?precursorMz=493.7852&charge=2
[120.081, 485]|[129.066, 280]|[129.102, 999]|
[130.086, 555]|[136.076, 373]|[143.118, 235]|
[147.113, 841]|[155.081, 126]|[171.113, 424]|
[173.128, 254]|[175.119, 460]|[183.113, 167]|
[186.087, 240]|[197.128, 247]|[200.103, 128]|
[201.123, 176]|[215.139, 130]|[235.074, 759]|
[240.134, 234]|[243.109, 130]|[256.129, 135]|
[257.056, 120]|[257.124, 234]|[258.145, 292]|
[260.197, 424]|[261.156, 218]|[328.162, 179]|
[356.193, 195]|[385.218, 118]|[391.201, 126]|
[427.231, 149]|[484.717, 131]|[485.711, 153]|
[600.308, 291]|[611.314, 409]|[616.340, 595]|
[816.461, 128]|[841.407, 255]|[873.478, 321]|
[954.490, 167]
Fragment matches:
147.113 → y1 +K
261.156 → y2 +N
616.340 → y6
816.461 → y8 +SL
873.478 → y9 +G
171.113 → b2 +LG
258.145 → b3 +S
129.102 → y1-H2O
130.086 → y1-NH3
240.134 → b3-H2O
143.118 → a2
243.109 → int. GGQ
356.193 → int. QIN
Candidate: LGSLGGQINK
Certainty: 99%
Modified residues: none
Chemical formula: C42H75N13O14
Mass error: +0.2 ppm
Matched intensity: 43%
Cleavages seen: 6 of 9
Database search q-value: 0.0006
Termini: one end was not made by the enzyme
Residues the ladder does not order: G5-I8

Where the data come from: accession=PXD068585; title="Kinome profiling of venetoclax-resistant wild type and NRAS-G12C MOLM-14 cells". Origin (species): Homo sapiens. Experimental condition: strain: MOLM-14; material: cells; genotype: NRAS G12C; extract: multiplexed kinase inhibitor bead enrichment. The protein sample was treated with trypsin for digestion. Run on Q Exactive HF, fragmented with HCD.